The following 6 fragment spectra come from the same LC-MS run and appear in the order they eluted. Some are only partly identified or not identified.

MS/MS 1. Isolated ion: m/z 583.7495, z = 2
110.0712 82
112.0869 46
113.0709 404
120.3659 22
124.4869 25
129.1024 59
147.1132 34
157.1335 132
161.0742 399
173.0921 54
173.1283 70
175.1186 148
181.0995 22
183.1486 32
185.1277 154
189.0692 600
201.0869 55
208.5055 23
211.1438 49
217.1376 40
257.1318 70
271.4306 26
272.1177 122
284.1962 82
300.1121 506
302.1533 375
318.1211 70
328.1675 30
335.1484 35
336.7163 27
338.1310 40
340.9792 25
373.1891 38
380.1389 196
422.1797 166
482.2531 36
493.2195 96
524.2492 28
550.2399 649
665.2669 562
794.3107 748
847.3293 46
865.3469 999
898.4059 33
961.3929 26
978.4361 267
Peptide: GMLAEDGASC[Carbamidomethyl]R
Confidence in the match: almost certain
Formula: C44H75N15O18S2
Calculated monoisotopic mass: 1165.4856 Da
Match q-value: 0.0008
Neutral mass: 1165.484 Da
Annotated peaks: 112.0869 -> Imm-R-NH3; 157.1335 -> LA-CO internal; 161.0742 -> a2+; 173.0921 -> AE-CO internal; 175.1186 -> y1+; 185.1277 -> LA internal; 189.0692 -> b2+; 201.0869 -> AE internal; 302.1533 -> b3+; 318.1211 -> y2-NH3+; 335.1484 -> y2+; 373.1891 -> b4+; 422.1797 -> y3+; 493.2195 -> y4+; 550.2399 -> y5+; 665.2669 -> y6+; 794.3107 -> y7+; 847.3293 -> y8-H2O+; 865.3469 -> y8+; 961.3929 -> y9-NH3+; 978.4361 -> y9+

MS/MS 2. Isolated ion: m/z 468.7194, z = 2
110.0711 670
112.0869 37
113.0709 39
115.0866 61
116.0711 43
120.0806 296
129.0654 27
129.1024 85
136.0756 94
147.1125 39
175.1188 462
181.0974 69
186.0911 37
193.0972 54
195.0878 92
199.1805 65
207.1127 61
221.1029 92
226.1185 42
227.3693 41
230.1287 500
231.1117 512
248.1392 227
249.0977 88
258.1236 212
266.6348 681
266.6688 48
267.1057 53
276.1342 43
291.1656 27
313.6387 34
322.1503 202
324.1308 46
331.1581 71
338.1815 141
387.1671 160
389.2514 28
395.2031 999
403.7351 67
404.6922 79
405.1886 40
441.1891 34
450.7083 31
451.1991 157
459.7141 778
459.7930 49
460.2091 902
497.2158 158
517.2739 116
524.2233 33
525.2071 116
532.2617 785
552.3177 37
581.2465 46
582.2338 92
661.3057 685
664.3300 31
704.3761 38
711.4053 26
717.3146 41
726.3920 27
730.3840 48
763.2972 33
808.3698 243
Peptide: QFEHGYR
Confidence in the match: almost certain
Formula: C42H57N13O12
Calculated monoisotopic mass: 935.4250 Da
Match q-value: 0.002
Neutral mass: 935.424 Da
Annotated peaks: 110.0711 -> Imm-H; 112.0869 -> Imm-R-NH3; 120.0806 -> Imm-F; 136.0756 -> Imm-Y; 175.1188 -> y1+; 195.0878 -> HG internal; 248.1392 -> a2+; 258.1236 -> b2-H2O+; 266.6348 -> y4++; 276.1342 -> b2+; 322.1503 -> y5-H2O++; 324.1308 -> EHG internal; 331.1581 -> y5++; 338.1815 -> y2+; 387.1671 -> b3-H2O+; 395.2031 -> y3+; 404.6922 -> y6++; 459.7141 -> precursor-H2O++; 460.2091 -> precursor-NH3++; 524.2233 -> b4-H2O+; 525.2071 -> b4-NH3+; 532.2617 -> y4+; 581.2465 -> b5-H2O+; 582.2338 -> b5-NH3+; 661.3057 -> y5+; 808.3698 -> y6+

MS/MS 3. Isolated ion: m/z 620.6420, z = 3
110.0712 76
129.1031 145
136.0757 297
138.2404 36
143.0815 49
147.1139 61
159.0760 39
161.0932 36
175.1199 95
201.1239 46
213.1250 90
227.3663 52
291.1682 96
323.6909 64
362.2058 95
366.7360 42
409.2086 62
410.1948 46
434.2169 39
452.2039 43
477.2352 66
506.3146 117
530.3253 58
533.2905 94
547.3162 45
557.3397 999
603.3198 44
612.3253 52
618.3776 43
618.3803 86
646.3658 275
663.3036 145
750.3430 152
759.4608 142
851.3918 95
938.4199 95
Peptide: IPAHQVLYSTSGEN[Deamidated]ASGK
Confidence in the match: highly likely
Formula: C80H126N22O29
Calculated monoisotopic mass: 1858.9061 Da
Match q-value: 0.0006
Neutral mass: 1858.904 Da
Annotated peaks: 110.0712 -> Imm-H; 129.1031 -> y1-H2O+; 136.0757 -> Imm-Y; 147.1139 -> y1+; 201.1239 -> b4-H2O++; 291.1682 -> y3+; 323.6909 -> b6++; 362.2058 -> y4+; 434.2169 -> PAHQ internal; 477.2352 -> y5+; 533.2905 -> PAHQV internal; 618.3776 -> a6+; 646.3658 -> b6+; 663.3036 -> y7+; 750.3430 -> y8+; 759.4608 -> b7+; 851.3918 -> y9+; 938.4199 -> y10+

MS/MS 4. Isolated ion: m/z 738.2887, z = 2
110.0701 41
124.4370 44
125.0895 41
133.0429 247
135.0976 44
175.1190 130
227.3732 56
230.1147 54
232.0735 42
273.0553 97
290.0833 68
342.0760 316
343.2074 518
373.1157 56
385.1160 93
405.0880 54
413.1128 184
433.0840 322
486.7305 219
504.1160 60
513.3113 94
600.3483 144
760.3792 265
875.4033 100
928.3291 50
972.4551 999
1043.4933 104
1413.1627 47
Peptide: C[Pyro-carbamidomethyl]EC[Carbamidomethyl]APDC[Carbamidomethyl]SGLPAR
Confidence in the match: more likely than not
Neutral mass: 1474.563 Da
Annotated peaks: 133.0429 -> Imm-C(cam); 175.1190 -> y1+; 232.0735 -> C[Carbamidomethyl]A internal; 273.0553 -> b2+; 343.2074 -> y3+; 373.1157 -> PDC[Carbamidomethyl] internal; 405.0880 -> a3+; 433.0840 -> b3+; 486.7305 -> y9++; 504.1160 -> b4+; 513.3113 -> y5+; 600.3483 -> y6+; 760.3792 -> y7+; 875.4033 -> y8+; 972.4551 -> y9+; 1043.4933 -> y10+

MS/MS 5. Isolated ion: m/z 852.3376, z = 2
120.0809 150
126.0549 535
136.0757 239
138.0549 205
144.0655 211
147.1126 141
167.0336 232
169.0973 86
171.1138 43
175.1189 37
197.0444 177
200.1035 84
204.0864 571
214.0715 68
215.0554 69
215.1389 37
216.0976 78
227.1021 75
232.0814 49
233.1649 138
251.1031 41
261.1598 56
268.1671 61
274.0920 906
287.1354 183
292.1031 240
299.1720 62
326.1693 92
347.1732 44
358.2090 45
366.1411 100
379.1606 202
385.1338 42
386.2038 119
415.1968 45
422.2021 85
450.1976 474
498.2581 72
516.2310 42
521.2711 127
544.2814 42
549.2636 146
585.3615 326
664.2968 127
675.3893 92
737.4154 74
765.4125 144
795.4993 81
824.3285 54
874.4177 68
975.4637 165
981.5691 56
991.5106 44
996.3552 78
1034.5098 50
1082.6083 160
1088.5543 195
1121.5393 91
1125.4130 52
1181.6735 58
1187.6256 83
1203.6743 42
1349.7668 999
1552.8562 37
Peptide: LFGNM[Oxidation]EGDC[Carbamidomethyl]PSDW[Dioxidation]K
Confidence in the match: about even
Neutral mass: 1702.661 Da
Annotated peaks: 120.0809 -> Imm-F; 147.1126 -> y1+; 233.1649 -> a2+; 261.1598 -> b2+; 347.1732 -> y2-H2O+; 415.1968 -> b4-NH3+; 664.2968 -> y5+; 824.3285 -> y6+; 996.3552 -> y8+; 1125.4130 -> y9+

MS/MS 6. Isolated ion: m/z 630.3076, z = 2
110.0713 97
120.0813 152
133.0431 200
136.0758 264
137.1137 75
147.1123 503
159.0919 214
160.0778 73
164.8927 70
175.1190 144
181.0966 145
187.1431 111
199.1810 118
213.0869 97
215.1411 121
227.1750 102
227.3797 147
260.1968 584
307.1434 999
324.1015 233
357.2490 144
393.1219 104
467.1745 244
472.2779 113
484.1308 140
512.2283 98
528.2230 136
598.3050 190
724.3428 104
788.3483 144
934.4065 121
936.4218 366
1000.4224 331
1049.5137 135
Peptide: C[Pyro-carbamidomethyl]RLDM[Oxidation]IPDLK
Confidence in the match: less likely
Neutral mass: 1258.601 Da
Annotated peaks: 147.1123 -> y1+; 260.1968 -> y2+; 472.2779 -> y4+; 528.2230 -> b4+; 724.3428 -> b6-CH4SO+; 788.3483 -> b6+; 936.4218 -> b8-CH4SO+; 1000.4224 -> b8+; 1049.5137 -> b9-CH4SO+

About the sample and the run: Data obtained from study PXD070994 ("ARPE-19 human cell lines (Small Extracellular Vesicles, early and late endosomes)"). The sample under study is from Homo sapiens. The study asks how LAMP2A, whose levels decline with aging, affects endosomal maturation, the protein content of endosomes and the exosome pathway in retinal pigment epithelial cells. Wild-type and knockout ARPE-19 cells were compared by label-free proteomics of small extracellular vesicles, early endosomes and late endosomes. The sample: strain: ARPE-19; material: late endosomes; genotype: wild type. The proteins underwent trypsin digestion. Recorded on Q Exactive HF.